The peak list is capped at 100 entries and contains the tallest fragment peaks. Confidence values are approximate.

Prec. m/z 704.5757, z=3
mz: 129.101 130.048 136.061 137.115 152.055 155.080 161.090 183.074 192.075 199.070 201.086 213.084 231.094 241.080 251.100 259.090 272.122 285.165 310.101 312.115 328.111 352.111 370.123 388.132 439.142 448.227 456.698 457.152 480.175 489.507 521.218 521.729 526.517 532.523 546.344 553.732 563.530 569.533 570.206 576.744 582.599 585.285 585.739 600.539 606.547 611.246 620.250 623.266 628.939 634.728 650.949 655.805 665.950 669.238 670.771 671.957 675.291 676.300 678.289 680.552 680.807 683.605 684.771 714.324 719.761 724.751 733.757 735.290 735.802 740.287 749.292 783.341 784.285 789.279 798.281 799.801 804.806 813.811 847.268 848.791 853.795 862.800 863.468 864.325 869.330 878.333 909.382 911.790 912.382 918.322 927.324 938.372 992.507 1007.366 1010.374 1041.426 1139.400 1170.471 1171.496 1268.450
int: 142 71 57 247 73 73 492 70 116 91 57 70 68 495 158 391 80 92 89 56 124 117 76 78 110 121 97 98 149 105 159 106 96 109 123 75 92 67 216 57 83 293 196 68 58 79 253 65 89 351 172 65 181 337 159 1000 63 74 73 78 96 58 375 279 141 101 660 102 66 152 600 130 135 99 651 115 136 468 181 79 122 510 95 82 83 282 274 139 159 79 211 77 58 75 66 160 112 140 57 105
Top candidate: RQYHES[Phospho]EEES[Phospho]EEEEAA
Certainty: 99%
Also possible: none found
Calculated mass: 2110.7042 Da
Matched intensity: 38%
Bonds covered: 10 of 15
Protein's organism: Homo sapiens
Measured neutral mass: 2110.705 Da
Order taken from the database: R1-Q2, S6-E7, S10-E12
Fragment ions:
- y2, 161.090
- y3-H2O, 272.122
- b2, 285.165
- internal EEE-H2O, 370.123
- internal EEE, 388.132
- b3, 448.227
- b7-H3PO4^2, 456.698
- b8-H3PO4^2, 521.218
- b8-H3PO4^2 13C, 521.729
- b8^2, 570.206
- b4, 585.285
- b9-H3PO4^2, 585.739
- b9^2, 634.728
- b10-H3PO4^2, 669.238
- b5, 714.324
- b11-H3PO4^2, 733.757
- b6-H3PO4, 783.341
- b12-H3PO4^2, 798.281
- b12^2, 847.268
- b13-H3PO4^2, 862.800
- b13^2, 911.790
- b7-H3PO4, 912.382
- b14-H3PO4^2, 927.324
- b7, 1010.374
- b8-H3PO4, 1041.426
- b8, 1139.400
- b9-H3PO4, 1170.471
- b9, 1268.450

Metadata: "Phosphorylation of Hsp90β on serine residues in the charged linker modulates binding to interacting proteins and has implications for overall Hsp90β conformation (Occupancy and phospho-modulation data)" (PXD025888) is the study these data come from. The sample was obtained from Homo sapiens. The measurements were made on Orbitrap Fusion.